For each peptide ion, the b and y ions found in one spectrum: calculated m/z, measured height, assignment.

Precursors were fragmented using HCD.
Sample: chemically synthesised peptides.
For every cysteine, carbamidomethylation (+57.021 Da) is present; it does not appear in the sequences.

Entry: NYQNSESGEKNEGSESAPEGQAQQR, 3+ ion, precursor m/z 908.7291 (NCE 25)
913.449, 999 "y8"
457.228, 498 "y8^2"
1160.008, 129 "y22^2"
984.486, 115 "y9"
1071.518, 107 "y10"
687.353, 89 "y6"
816.396, 81 "y7"
994.949, 73 "y19^2"
406.172, 69 "b3"
906.369, 64 "b17^2"
1224.037, 63 "y23^2"
278.114, 60 "b2"
1102.986, 57 "y21^2"
827.335, 45 "b15^2"
502.273, 44 "y4"
303.178, 41 "y2"

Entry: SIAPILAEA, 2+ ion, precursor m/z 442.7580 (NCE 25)
595.381, 999 "b6"
201.123, 884 "b2"
219.098, 635 "y2"
666.419, 627 "b7"
482.297, 572 "b5"
290.135, 311 "y3"

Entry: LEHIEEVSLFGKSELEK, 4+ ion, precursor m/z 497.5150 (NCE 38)
380.193, 999 "b3"
790.430, 592 "y7"
605.314, 452 "y5"
469.253, 384 "y8^2"
937.481, 364 "y16^2"
937.499, 364 "y8"
751.362, 347 "b6"
147.113, 284 "y1"
622.320, 272 "b5"
493.277, 200 "b4"
243.134, 167 "b2"
395.719, 152 "y7^2"
389.239, 148 "y3"
276.155, 127 "y2"
733.409, 121 "y6"
569.311, 104 "y10^2"
518.282, 84 "y4"
525.795, 58 "y9^2"
850.430, 52 "b7"
311.663, 41 "b5^2"
1137.615, 38 "y10"
376.185, 24 "b6^2"
1050.583, 22 "y9"
804.430, 17 "y14^2"
367.208, 17 "y6^2"

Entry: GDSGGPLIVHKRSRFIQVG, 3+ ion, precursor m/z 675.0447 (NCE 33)
825.502, 999 "y14^2"
882.523, 575 "y16^2"
854.012, 570 "y15^2"
720.433, 566 "y12^2"
926.039, 491 "y17^2"
663.891, 471 "y11^2"
776.975, 388 "y13^2"
173.056, 214 "b2"
614.357, 137 "y10^2"
545.828, 54 "y9^2"
260.088, 50 "b3"
374.131, 49 "b5"
317.109, 33 "b4"
175.108, 21 "y2"
303.166, 20 "y3"

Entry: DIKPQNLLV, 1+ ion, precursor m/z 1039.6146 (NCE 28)
683.409, 999 "y6"
809.452, 348 "b7"
922.536, 276 "b8"
811.504, 193 "y7"
924.588, 154 "y8"
582.325, 99 "b5"
696.367, 70 "b6"

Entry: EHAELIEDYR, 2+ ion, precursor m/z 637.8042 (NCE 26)
338.182, 999 "y2"
1008.500, 920 "y8"
267.109, 728 "b2"
937.463, 568 "y7"
695.336, 378 "y5"
808.420, 360 "y6"
573.283, 356 "y9^2"
582.252, 293 "y4"
338.146, 214 "b3"
580.273, 175 "b5"
467.188, 156 "b4"
693.357, 100 "b6"
453.209, 95 "y3"
175.119, 45 "y1"
822.399, 34 "b7"
1100.490, 7 "b9"
1145.559, 4 "y9"

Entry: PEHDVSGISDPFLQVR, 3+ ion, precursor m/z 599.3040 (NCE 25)
380.229, 999 "y6^2"
759.451, 616 "y6"
519.230, 333 "b10^2"
722.310, 282 "b7"
1037.453, 162 "b10"
835.394, 143 "b8"
662.398, 142 "y5"
961.510, 142 "y8"
437.743, 122 "y7^2"
402.246, 121 "y3"
418.201, 102 "b8^2"
874.478, 93 "y7"
461.717, 84 "b9^2"
849.926, 81 "y15^2"
175.119, 72 "y1"
361.659, 58 "b7^2"
665.289, 52 "b6"
785.405, 49 "y14^2"
274.187, 40 "y2"
479.188, 34 "b4"
922.427, 32 "b9"
567.757, 31 "b11^2"
227.103, 30 "b2"
240.098, 22 "b4^2"
566.311, 20 "y10^2"
331.703, 17 "y5^2"